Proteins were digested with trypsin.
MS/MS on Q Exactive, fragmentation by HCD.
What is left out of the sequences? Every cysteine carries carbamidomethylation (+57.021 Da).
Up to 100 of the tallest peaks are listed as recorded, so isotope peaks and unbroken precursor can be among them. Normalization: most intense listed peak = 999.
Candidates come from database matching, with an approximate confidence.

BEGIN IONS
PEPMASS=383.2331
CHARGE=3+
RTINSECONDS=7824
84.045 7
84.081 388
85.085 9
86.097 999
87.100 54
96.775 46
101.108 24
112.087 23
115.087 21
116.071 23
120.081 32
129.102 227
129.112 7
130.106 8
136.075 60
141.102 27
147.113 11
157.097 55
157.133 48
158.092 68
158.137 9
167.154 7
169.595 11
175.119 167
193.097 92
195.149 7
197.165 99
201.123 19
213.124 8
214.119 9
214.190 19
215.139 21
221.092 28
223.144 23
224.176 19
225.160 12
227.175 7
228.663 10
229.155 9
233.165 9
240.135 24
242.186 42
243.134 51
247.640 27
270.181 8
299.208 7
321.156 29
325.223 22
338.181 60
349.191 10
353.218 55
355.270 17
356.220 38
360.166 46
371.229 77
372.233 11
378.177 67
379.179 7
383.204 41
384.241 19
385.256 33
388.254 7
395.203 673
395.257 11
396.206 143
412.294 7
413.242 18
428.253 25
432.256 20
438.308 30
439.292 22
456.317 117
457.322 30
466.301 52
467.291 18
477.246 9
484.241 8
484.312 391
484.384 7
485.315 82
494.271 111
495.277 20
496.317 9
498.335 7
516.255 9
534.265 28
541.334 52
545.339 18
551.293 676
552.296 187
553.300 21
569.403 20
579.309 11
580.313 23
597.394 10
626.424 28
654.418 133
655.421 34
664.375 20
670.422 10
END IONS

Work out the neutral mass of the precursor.
M = (m/z − 1.00728) × 3 = 1146.677 Da.

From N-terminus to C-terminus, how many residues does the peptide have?
Number of residues: 10.

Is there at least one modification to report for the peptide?
No modification to report.

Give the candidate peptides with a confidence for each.
* KLEIIGVGYR (prob. 99%)

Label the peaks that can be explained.
175.119 y1, 338.181 y2, 169.595 y2^2+, 395.203 y3, 494.271 y4, 247.640 y4^2+, 551.293 y5, 664.375 y6, 242.186 b2, 371.229 b3, 484.312 b4, 597.394 b5, 654.418 b6, 158.092 y1-17, 321.156 y2-17, 378.177 y3-17, 477.246 y4-17, 534.265 y5-17, 224.176 b2-18, 225.160 b2-17, 353.218 b3-18, 466.301 b4-18, 467.291 b4-17, 101.108 a1, 214.190 a2, 456.317 a4, 569.403 a5, 626.424 a6, 129.102 internal GV-28, 157.097 internal GV, 193.097 internal GY-28, 214.119 internal GVG, 215.139 internal LE-28, 221.092 internal GY, 227.175 internal II, 243.134 internal LE, 270.181 internal IGV, 356.220 internal LEI, 413.242 internal EIIG, 84.045 imm E-18, 84.081 imm K-17, 86.097 imm L/I, 112.087 imm R-17, 129.112 imm R, 136.075 imm Y, 85.085 imm K-17 13C, 87.100 imm L/I 13C, 130.106 internal GV-28 13C, 372.233 b3 13C, 379.179 y3-17 13C, 396.206 y3 13C, 457.322 a4 13C, 485.315 b4 13C, 495.277 y4 13C, 552.296 y5 13C, 553.300 y5 13C2, 655.421 b6 13C

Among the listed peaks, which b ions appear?
b2, b3, b4, b5 and b6.